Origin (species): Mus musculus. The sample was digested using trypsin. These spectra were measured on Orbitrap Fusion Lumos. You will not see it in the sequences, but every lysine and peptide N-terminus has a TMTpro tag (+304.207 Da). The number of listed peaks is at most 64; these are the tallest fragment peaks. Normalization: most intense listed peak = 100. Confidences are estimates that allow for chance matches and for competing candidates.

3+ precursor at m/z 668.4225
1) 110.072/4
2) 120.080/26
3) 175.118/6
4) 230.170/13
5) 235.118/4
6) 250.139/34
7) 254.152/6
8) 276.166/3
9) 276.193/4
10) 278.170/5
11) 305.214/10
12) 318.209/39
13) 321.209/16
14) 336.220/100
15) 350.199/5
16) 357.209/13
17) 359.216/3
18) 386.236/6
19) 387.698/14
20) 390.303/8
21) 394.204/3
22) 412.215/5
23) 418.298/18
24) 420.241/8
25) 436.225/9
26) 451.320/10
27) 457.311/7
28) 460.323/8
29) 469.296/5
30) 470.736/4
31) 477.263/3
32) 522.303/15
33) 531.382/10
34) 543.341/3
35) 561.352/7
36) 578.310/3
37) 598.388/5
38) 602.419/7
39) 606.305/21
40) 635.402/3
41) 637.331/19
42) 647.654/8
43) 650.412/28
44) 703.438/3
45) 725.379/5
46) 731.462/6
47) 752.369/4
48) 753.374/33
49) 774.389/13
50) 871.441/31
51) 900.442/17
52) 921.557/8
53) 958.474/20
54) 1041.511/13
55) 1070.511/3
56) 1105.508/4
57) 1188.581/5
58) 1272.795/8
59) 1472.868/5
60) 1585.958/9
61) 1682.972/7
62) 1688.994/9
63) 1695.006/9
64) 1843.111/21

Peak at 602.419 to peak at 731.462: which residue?
A difference of 129.043 is observed; it matches glutamate (E), residue mass 129.043.

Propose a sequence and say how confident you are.
ILAEGGGAKFK (confidence 99%)

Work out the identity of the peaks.
* 120.080 = immonium F
* 305.214 = cleaved tag
* 390.303 = a1+
* 418.298 = b1+
* 451.320 = y1+
* 531.382 = b2+
* 598.388 = y2+
* 602.419 = b3+
* 703.438 = b9++
* 731.462 = b4+
* 1272.795 = y7+
* 1472.868 = y9+
* 1585.958 = y10+

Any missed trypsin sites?
1 (after K9).